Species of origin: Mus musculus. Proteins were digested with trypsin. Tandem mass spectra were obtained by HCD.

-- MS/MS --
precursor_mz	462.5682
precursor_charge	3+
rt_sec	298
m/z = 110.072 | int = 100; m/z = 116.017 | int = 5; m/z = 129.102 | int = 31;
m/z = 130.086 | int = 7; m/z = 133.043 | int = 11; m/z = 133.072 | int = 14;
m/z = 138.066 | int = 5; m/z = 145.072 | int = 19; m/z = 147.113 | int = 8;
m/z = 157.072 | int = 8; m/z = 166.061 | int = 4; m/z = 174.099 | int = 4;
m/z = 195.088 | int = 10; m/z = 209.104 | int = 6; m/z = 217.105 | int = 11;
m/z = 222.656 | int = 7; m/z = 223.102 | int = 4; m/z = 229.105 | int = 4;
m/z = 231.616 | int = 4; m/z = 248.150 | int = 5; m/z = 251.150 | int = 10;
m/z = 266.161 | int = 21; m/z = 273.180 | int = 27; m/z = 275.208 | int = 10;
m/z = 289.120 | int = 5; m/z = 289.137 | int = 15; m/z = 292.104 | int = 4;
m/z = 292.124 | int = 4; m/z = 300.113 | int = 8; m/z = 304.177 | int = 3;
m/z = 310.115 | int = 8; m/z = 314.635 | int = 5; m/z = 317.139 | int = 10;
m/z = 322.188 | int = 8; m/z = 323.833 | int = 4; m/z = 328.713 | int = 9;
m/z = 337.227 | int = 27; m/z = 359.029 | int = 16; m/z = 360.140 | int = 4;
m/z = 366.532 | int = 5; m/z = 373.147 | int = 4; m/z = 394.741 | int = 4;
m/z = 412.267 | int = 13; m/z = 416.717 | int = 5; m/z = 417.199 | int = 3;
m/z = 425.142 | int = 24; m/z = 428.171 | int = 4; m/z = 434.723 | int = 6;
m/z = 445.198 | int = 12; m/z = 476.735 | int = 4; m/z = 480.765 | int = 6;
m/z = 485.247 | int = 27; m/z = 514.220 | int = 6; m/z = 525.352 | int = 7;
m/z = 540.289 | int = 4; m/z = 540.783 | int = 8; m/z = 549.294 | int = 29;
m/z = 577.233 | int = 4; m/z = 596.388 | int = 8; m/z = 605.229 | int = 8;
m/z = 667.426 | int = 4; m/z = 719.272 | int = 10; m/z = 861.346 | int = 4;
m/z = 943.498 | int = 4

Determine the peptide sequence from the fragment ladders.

Precursor m/z 462.5682, charge 3+, neutral mass 1384.683 Da.

Reading the y ions from the C-terminus, with water plus a proton (19.018) as the start:
y1 147.113: +128.095 = K
y2 275.208: +128.095 = K
y3 412.267: +137.059 = H
y4 525.352: +113.085 = L/I
y5 596.388: +71.036 = A
y6 667.426: +71.038 = A
Last y ion to whole peptide (MH+): 718.26 = a gap that this step does not resolve

b series, read from the N-terminus, beginning at a proton (1.007):
b2 317.139: +316.132 = possibly C(+57.02) + R (order not shown)
b3 445.198: +128.059 = Q
b4 605.229: +160.031 = C(+57.02)
b5 719.272: +114.043 = N
b7 861.346: +142.074 = a gap consistent with A + A

The steps fix {316.132}QC[Carbamidomethyl]NAALHKK, where a mass stands for residues that they leave open. L is written for L/I.

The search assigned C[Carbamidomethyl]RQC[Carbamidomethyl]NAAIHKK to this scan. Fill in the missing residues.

Gap 316.132 -> C[Carbamidomethyl]R (316.132)
Whole peptide: calculated 1384.682 Da, measured 1384.683.

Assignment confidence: confident
Identified fragments:
110.072: imm. H
129.102: y1-H2O
412.267: y3
445.198: b3
133.043: a1
317.139: b2
719.272: b5
275.208: y2
596.388: y5
147.113: y1
605.229: b4
322.188: internal AIH
300.113: b2-NH3
130.086: y1-NH3
525.352: y4
360.140: b5++
577.233: a4
667.426: y6
861.346: b7
428.171: b3-NH3
223.102: b3++
417.199: a3